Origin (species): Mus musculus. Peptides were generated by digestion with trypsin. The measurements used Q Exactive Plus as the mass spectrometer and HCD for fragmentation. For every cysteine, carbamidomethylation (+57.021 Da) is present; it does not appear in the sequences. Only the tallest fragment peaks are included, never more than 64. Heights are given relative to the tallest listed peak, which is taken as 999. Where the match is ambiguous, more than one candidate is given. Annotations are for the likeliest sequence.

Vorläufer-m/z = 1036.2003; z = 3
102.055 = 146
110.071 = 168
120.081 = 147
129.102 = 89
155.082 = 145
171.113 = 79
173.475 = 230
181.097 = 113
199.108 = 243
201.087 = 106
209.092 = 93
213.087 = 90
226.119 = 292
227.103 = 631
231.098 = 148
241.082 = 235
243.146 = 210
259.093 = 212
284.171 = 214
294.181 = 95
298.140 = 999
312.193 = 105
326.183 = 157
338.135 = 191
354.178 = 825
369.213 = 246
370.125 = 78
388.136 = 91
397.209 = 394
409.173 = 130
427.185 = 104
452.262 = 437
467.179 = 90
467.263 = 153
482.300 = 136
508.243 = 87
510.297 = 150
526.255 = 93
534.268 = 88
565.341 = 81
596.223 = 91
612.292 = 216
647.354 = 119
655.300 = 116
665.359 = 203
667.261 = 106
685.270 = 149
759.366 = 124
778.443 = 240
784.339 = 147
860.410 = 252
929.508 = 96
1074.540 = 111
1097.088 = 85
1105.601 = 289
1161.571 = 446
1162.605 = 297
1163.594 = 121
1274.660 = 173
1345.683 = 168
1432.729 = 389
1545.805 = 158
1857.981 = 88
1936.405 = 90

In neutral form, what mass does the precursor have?
M = (m/z − 1.00728) × 3 = 3105.579 Da.

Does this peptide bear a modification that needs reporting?
Yes. On the peptide: hydroxyisobutyrylation on K21.

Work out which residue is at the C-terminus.
Lysine (K).

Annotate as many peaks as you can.
y2 = 284.171; y4 = 452.262; y5 = 612.292; y6 = 759.366; y7 = 860.410; y8 = 1074.540; y9 = 1161.571; y10 = 1274.660; y11 = 1345.683; y12 = 1432.729; y13 = 1545.805; y20++ = 1105.601; b2 = 259.093; b3 = 388.136; b6 = 685.270; b7 = 784.339; y1-H2O = 129.102; y5-NH3++ = 298.140; y20-NH3++ = 1097.088; b2-H2O = 241.082; b3-H2O = 370.125; b4-H2O = 467.179; b5-H2O = 596.223; b6-H2O = 667.261; a1 = 102.055; a2 = 231.098; int. PG = 155.082; int. AV = 171.113; int. PT-H2O = 181.097; int. PT = 199.108; int. EA = 201.087; int. EP-H2O = 209.092; int. QP = 226.119; int. EP = 227.103; int. PTL-H2O = 294.181; int. PTL = 312.193; int. PGAQ = 354.178; int. PEAV = 397.209; int. EPEA = 427.185; int. PEAVL = 510.297; immonium H = 110.071; immonium F = 120.081

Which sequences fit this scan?
1. EEEPEAVLPGAQPTLISAISK(+86.04)TFCPAHK, strong, 90%

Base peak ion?
m/z 298.140 is identified as y5-NH3++, representing the last 5 residues (CPAHK), charge 2+ after loss of ammonia.